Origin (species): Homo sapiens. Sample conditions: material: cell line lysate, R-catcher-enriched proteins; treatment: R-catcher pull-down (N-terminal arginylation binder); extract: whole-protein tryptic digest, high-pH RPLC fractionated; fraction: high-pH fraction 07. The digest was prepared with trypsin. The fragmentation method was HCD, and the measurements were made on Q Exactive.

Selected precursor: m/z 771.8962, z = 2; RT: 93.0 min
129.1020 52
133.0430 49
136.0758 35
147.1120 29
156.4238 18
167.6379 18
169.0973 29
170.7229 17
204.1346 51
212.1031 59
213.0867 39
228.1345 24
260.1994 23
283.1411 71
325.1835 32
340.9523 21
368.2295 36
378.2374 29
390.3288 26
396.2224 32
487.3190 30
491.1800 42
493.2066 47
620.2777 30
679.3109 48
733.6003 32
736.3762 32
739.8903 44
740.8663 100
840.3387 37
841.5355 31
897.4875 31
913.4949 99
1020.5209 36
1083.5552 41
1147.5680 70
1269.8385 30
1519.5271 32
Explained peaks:
147.11 y1 +K
260.20 y2 +L
487.32 y4 +LN
913.49 y8
1147.57 y10 +SM[Oxidation]
736.38 y13 2+ +PNI
169.10 b2 +AP
283.14 b3 +N
396.22 b4 +I
129.10 y1-H2O
368.23 a4
739.89 precursor-CH4SO 2+
ID: APNISM[Oxidation]PDVDLNLK
Confidence: almost certain, 99%
Theoretical neutral mass: 1541.7759 Da | Mass error: +1.2 ppm | Share of listed intensity explained: 36% | Protein: Neuroblast differentiation-associated protein AHNAK (AHNAK, Q09666) | Location: 2450-2463 | Order not fixed by the main ion series: S5-M6, P7-D10, L11-N12